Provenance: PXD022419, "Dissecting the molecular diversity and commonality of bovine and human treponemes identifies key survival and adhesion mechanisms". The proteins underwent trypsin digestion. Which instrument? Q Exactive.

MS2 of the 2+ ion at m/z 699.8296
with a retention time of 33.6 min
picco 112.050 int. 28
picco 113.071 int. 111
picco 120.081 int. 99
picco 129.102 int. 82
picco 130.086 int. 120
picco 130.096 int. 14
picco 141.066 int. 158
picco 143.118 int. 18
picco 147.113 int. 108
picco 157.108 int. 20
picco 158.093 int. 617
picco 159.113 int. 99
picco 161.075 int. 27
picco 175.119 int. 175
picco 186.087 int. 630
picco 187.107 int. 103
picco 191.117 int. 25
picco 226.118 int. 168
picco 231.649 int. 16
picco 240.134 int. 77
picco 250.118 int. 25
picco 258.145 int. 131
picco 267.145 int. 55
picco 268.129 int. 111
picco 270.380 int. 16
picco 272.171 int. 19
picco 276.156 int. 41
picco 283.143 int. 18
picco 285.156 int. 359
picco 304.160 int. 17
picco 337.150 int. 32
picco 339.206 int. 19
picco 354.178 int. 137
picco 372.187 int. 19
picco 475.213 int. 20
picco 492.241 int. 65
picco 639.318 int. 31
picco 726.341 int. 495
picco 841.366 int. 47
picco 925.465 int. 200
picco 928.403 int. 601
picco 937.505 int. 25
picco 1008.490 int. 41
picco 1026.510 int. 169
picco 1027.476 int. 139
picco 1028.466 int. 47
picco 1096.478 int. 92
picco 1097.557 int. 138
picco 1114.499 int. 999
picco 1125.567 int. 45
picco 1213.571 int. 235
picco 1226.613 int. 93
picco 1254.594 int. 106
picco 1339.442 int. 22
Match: NAVSVSDSFSTER
Assignment confidence: near certain, 99%
Not ruled out: none
Mods: none; Theoretical neutral mass: 1397.6423 Da; Error: +1.7 ppm; Share of listed intensity explained: 74%; Cleavages seen: 10 of 12; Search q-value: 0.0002; Protein match: Modulator of DNA gyrase (TPE_2007, S6A4J1); Location: 43-55; Residues the ladder does not order: N1-A2, S10-T11
Interpreted peaks:
* 120.08 = F immonium
* 157.11 = y(1)-H2O
* 158.09 = a(2)
* 159.11 = internal-VS-CO
* 175.12 = y(1)
* 186.09 = b(2)
* 187.11 = internal-VS
* 240.13 = internal-AVS-H2O
* 258.15 = internal-AVS
* 267.15 = b(3)-H2O
* 268.13 = b(3)-NH3
* 285.16 = b(3)
* 304.16 = y(2)
* 354.18 = b(4)-H2O
* 372.19 = b(4)
* 475.21 = y(4)-NH3
* 492.24 = y(4)
* 639.32 = y(5)
* 726.34 = y(6)
* 841.37 = y(7)
* 928.40 = y(8)
* 1027.48 = y(9)
* 1096.48 = y(10)-H2O
* 1114.50 = y(10)
* 1213.57 = y(11)